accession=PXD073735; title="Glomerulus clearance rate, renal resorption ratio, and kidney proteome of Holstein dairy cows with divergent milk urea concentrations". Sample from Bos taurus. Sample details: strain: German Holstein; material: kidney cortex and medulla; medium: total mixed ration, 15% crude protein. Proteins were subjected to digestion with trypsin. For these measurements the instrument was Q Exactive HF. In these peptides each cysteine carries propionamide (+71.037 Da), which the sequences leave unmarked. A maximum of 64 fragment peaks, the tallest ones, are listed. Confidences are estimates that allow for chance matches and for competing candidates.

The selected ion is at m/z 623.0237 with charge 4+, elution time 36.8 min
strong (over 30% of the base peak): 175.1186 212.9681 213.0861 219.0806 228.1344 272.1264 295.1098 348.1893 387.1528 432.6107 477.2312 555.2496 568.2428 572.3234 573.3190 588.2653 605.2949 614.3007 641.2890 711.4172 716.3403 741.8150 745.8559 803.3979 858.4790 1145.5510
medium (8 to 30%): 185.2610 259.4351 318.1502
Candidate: M(ox)FTTAPDQVDKENEDFQESNK, strong
Theoretical neutral mass: 2488.0700 Da
Precursor error: -1.7 ppm
Matched intensity: 29%
Bonds covered: 6 of 20
From protein: ferroxidase (CP, A0A3Q1NJB1)
Residues: 594-614
Species: Bos taurus
Matched peaks: 295.1098 is b2, 348.1893 is y3, 477.2312 is y4, 568.2428 is b5, 588.2653 is y5-NH3, 605.2949 is y5, 641.2890 is y16+++, 741.8150 is y12++